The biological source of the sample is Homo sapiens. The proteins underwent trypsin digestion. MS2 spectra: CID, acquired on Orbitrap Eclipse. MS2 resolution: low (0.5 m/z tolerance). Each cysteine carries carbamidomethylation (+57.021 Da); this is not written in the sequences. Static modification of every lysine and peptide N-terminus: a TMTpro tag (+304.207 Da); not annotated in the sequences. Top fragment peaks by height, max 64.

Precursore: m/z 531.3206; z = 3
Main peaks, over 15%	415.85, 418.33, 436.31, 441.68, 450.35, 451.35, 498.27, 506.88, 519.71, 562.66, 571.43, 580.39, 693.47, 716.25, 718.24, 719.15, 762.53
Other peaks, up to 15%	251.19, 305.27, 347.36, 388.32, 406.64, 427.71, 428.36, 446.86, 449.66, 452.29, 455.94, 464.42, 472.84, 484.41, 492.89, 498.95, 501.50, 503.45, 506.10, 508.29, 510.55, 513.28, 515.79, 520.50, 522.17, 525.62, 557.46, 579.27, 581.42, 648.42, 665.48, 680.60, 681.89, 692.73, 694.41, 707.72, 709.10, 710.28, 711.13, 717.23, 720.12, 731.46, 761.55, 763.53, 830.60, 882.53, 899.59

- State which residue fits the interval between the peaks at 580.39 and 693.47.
  Spacing 113.08 -> leucine or isoleucine (L/I), residue mass 113.08.

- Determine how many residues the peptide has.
  Residues: 8.

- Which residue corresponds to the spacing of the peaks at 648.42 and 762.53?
  The two peaks differ by 114.11; this matches asparagine (N), residue mass 114.04.

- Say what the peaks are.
  451.35  y_1 +K
580.39  y_2 +E
693.47  y_3 +L
415.85  y_4^2 +H
472.84  y_5^2 +N
436.31  b_1 +M
648.42  b_3 +VI
762.53  b_4 +N
899.59  b_5 +H
450.35  b_5^2
506.88  b_6^2 +L
571.43  b_7^2 +E
882.53  b_5-NH3
498.27  b_6-NH3^2 or b_6-H2O^2
452.29  y_1 isotope
581.42  y_2 isotope
694.41  y_3 isotope
763.53  b_4 isotope

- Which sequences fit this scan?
  #1 MVINHLEK (almost certain)

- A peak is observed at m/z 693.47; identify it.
  m/z 693.47: y_3, the last 3 residues (LEK), charge 1+.

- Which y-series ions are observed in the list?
  y1, y2, y3, y4 and y5.

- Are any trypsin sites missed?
  The peptide contains none.